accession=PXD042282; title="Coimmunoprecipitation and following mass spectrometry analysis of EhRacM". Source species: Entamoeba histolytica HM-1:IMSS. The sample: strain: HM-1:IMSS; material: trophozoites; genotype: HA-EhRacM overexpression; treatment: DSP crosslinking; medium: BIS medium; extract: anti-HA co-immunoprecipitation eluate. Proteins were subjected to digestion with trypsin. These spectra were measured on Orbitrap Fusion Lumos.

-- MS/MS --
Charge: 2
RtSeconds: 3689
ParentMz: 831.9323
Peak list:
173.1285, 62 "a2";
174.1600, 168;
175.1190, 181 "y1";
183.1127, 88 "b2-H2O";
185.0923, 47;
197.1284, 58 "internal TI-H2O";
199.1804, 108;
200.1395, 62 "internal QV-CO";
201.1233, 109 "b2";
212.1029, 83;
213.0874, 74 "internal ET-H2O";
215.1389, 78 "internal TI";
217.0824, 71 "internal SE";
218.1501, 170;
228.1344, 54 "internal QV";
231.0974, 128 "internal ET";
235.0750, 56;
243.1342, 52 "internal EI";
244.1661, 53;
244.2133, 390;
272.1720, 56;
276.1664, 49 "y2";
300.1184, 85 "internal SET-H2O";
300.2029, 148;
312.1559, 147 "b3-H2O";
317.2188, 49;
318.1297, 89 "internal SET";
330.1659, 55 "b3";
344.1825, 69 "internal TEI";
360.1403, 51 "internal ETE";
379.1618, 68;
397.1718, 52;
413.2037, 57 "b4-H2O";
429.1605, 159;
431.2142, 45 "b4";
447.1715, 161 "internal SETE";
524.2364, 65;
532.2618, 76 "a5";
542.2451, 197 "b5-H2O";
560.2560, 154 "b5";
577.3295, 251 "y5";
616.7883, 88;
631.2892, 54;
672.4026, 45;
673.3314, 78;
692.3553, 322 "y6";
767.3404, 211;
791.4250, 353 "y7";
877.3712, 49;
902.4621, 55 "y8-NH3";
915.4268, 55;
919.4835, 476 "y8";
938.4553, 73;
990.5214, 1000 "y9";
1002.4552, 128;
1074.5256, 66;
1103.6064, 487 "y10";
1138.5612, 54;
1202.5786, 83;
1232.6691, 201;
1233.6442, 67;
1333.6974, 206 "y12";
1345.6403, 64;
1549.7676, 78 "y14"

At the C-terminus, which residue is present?
R, that is, arginine.

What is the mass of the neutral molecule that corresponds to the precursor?
From (m/z − 1.00728) × 2 we get 1661.850 Da.

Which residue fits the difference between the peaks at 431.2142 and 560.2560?
The distance between the peaks is 129.0418, which fits the residue mass of glutamate (E), 129.0426.

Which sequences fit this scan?
ISETEIAQVDSTITR (high, 99%)

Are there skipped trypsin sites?
None were missed.

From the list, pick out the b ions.
b2, b3, b4 and b5.

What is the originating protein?
AP-5 complex subunit zeta-1 C-terminal TPR domain-containing protein (EHI_178870, C4LUV1), residues 139 to 153.